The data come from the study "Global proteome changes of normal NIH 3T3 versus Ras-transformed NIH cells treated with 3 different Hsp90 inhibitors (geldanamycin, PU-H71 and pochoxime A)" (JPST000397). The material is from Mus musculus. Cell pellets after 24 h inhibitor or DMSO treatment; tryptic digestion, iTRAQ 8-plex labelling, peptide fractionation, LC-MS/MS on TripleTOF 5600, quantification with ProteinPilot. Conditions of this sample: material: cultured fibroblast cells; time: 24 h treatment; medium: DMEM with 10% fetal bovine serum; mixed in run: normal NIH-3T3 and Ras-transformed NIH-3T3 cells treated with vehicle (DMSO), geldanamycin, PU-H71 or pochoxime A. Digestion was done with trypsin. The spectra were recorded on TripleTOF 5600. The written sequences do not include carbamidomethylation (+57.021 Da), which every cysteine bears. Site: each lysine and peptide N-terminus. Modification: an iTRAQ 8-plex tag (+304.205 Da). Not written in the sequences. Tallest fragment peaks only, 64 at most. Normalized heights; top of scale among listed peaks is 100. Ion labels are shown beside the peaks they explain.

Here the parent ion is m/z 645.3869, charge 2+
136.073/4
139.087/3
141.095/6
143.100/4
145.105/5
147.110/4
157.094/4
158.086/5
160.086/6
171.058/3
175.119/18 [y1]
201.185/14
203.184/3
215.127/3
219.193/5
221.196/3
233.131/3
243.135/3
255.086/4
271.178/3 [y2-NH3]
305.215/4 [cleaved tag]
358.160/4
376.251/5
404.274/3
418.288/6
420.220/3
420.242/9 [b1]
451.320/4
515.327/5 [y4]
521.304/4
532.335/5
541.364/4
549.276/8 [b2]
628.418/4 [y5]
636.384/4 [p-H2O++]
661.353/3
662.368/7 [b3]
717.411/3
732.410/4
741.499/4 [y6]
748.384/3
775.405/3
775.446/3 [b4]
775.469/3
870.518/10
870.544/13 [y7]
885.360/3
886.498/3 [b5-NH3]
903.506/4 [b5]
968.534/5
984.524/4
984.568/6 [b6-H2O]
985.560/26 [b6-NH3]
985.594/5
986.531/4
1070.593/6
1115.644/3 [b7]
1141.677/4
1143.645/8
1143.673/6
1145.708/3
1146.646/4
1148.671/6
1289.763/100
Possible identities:
1. DELLQVLR 99%
PTMs: only the fixed ones | Molecular formula: C50[13C]7H100N15[15N]O17 | Monoisotopic mass: 1288.7658 Da | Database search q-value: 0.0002 | Taxon: Mus musculus | Neutral mass: 1288.759 Da